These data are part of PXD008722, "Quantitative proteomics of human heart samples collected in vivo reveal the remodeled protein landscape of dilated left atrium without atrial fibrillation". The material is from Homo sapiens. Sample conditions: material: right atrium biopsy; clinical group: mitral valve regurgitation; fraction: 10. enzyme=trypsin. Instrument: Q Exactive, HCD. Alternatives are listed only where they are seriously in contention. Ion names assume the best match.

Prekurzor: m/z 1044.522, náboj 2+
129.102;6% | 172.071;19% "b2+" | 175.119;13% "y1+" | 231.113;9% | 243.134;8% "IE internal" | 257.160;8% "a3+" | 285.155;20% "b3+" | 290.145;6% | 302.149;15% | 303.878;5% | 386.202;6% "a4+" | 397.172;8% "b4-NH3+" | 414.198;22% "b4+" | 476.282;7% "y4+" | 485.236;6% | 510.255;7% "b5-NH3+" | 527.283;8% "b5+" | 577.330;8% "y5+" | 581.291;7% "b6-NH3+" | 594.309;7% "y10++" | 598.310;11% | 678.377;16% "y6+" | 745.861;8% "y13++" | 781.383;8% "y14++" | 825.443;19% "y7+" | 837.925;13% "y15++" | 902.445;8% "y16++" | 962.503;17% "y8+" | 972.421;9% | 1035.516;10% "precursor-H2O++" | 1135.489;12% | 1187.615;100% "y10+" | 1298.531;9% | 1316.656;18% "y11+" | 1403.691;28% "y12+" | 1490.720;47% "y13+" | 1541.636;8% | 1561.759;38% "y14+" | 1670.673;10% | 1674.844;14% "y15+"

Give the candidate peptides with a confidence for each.
- GNIELASSEPQHFTTTVTR 0.99

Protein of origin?
LIM and calponin homology domains-containing protein 1 (LIMCH1, Q9UPQ0), residues 650 to 668.

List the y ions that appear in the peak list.
y1, y4, y5, y6, y7, y8, y10, y11, y12, y13, y14, y15 and y16.